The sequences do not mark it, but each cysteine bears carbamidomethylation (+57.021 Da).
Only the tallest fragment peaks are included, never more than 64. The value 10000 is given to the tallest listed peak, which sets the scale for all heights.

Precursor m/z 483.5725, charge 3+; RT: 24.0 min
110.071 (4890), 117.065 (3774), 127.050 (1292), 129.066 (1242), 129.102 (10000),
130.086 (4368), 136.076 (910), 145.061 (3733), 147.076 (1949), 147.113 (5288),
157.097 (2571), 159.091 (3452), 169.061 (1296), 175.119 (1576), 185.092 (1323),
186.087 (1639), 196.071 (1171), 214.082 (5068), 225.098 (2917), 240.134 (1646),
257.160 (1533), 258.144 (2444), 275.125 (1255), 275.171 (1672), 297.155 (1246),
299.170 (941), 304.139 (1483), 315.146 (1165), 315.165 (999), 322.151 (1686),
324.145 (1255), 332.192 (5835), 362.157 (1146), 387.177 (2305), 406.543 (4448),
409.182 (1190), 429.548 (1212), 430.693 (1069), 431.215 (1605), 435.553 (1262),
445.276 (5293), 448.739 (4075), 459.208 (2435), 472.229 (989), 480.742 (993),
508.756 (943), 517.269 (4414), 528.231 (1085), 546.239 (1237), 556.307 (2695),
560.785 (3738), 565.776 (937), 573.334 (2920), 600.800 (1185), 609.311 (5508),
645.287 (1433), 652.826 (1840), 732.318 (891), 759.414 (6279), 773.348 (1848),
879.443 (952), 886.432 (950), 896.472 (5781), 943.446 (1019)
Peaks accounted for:
- 147.113: y1
- 275.171: y2
- 332.192: y3
- 445.276: y4
- 573.334: y5
- 759.414: y6
- 896.472: y7
- 448.739: y7++
- 517.269: y8++
- 560.785: y9++
- 609.311: y10++
- 406.543: y10+++
- 652.826: y11++
- 435.553: y11+++
- 145.061: b2
- 129.102: y1-H2O
- 130.086: y1-NH3
- 257.160: y2-H2O
- 258.144: y2-NH3
- 315.165: y3-NH3
- 556.307: y5-NH3
- 879.443: y7-NH3
- 508.756: y8-NH3++
- 600.800: y10-NH3++
- 127.050: b2-H2O
- 214.082: b3-H2O
- 117.065: a2
- 157.097: internal SP-CO
- 185.092: internal SP
- 186.087: internal GQ
- 225.098: internal SH
- 275.125: internal HH
- 299.170: internal QLG
- 304.139: internal PSH-H2O
- 315.146: internal WQ
- 322.151: internal PSH
- 324.145: internal HW
- 362.157: internal SHH
- 409.182: internal SPSH
- 459.208: internal PSHH
- 645.287: internal PSHHW
- 773.348: internal PSHHWQ
- 110.071: immonium H
- 159.091: immonium W
ID: GSSPSHHWQLGQK (very strong, 99%)
Elemental formula: C63H93N21O19
Precursor mass error: +0.0 ppm
Share of listed intensity explained: 84%
Cleavages seen: 11 of 12
Protein match: Capping protein, Arp2/3 and myosin-I linker protein 2 (CARMIL2, Q6F5E8)
Residues: 780-792
Organism: Homo sapiens
Observed mass: 1447.696 Da

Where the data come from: The biological source of the sample is Homo sapiens. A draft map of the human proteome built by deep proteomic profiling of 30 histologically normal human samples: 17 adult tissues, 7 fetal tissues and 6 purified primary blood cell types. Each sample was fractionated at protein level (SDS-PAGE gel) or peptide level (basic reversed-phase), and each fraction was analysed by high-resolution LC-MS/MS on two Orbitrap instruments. Sample conditions: clinical group: histologically normal; time: adult; material: B cells; extract: basic reversed-phase peptide fractionation; method: basic reversed-phase fractionation, LTQ Orbitrap Elite; fraction: 07. Peptides were fragmented with HCD.